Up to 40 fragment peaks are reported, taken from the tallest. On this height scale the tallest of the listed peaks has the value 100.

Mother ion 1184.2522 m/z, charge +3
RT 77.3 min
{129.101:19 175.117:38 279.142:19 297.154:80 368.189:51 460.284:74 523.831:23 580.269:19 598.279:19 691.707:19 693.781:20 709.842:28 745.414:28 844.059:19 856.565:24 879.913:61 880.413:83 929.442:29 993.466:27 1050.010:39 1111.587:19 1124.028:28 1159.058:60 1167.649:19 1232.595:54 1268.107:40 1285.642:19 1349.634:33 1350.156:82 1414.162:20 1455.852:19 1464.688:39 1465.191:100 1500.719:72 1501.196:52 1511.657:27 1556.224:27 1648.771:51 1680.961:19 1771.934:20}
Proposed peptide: [+43.0058]-VLPAQATEYAFAFIQVPQDDDARTDAVDSVVR [90%]
Modifications: carbamylation on the N-terminus; Theoretical neutral mass: 3549.7376 Da; Protein match: Staphylococcal nuclease domain-containing protein 1 (SND1, Q7KZF4); Observed mass: 3549.735 Da
Peaks accounted for: 1465.191 = y26(2+) 13C | 880.413 = y16(2+) 13C | 297.154 = internal PAQ | 460.284 = y4 | 879.913 = y16(2+) | 1159.058 = y21(2+) | 1232.595 = y22(2+) | 368.189 = internal PAQA | 1268.107 = y23(2+) | 1464.688 = y26(2+) | 1050.010 = y19(2+) | 175.117 = y1 | 1349.634 = y24(2+) | 929.442 = y17(2+) | 709.842 = y13(2+) | 745.414 = y7 | 993.466 = y18(2+) | 1414.162 = y25(2+) | 598.279 = internal PAQATE | 1285.642 = y12-18

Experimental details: Source species: Homo sapiens. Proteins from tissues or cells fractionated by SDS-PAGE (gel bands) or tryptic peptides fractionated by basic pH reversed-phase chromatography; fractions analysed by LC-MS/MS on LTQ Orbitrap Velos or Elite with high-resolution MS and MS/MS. Recorded for this sample: clinical group: histologically normal; time: fetal; material: testis; extract: basic reversed-phase peptide fractionation; method: basic reversed-phase fractionation, LTQ Orbitrap Elite; fraction: 19. Digestion enzyme: trypsin. The data were collected using HCD fragmentation.